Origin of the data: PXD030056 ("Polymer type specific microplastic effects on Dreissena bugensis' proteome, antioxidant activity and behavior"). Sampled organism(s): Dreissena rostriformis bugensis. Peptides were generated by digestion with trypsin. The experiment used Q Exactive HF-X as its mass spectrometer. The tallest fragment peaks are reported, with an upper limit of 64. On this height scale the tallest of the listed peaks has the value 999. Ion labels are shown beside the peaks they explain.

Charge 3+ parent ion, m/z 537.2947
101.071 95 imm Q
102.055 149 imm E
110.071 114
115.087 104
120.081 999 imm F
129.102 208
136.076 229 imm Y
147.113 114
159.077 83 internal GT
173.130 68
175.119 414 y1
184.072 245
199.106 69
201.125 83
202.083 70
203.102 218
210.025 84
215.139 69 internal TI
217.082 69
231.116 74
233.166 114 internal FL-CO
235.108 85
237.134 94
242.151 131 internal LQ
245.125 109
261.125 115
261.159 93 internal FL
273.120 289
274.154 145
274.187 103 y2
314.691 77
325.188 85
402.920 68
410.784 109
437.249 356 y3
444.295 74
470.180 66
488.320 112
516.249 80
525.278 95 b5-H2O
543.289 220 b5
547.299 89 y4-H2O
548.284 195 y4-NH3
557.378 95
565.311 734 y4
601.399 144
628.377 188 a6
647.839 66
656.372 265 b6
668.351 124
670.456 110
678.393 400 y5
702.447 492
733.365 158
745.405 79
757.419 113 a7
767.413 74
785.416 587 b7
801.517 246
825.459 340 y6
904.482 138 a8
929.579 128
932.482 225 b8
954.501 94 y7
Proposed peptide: LRDGTIEFLQYVR, probability 99%
Modified residues: none | Monoisotopic mass: 1608.8624 Da | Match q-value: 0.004 | Precursor neutral mass: 1608.862 Da | Termini: one end was not made by the enzyme | Order not fixed by the main ion series: L1-T5